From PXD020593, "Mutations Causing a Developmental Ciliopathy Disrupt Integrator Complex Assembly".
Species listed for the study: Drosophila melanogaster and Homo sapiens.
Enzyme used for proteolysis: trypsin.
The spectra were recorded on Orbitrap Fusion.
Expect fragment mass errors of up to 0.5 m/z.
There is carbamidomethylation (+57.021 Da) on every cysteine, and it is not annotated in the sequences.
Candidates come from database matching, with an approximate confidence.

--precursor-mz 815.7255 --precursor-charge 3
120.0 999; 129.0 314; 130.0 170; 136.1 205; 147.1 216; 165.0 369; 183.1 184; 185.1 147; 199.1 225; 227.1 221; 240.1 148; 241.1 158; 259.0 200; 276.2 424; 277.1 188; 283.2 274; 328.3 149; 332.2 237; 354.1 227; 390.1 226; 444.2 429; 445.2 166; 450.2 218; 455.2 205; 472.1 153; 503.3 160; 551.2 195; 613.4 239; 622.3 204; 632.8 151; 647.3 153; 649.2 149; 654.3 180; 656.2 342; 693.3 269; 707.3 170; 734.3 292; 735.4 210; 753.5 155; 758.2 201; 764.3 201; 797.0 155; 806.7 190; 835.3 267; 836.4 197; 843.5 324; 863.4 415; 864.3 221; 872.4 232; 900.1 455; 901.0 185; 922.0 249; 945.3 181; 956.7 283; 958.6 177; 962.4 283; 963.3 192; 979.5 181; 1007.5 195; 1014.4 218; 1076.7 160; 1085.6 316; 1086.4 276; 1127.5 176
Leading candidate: FQNGSLLGDADFSMVESTVDGKK (90%)
PTMs: none; Precursor mass error: +0.7 ppm; From protein: LD14127p (Polr1E, Q9VE94); Protein positions: 25-47; Species: Drosophila melanogaster; Stretches of unproven order: F1-Q2, G4-S5, G8-M14, S17-D20, G21-K22
Assigned peaks: 120.0 (immonium F) | 129.0 (y1-H2O) | 147.1 (y1) | 259.0 (b2-NH3) | 276.2 (b2) | 332.2 (y3) | 390.1 (b3) | 647.3 (y6 or b6) | 734.3 (y7) | 843.5 (y16++) | 863.4 (y8) | 864.3 (y8 isotope) | 900.1 (y17++ or b17++) | 956.7 (y18++) | 962.4 (y9) | 963.3 (y9 isotope) | 1085.6 (y21++)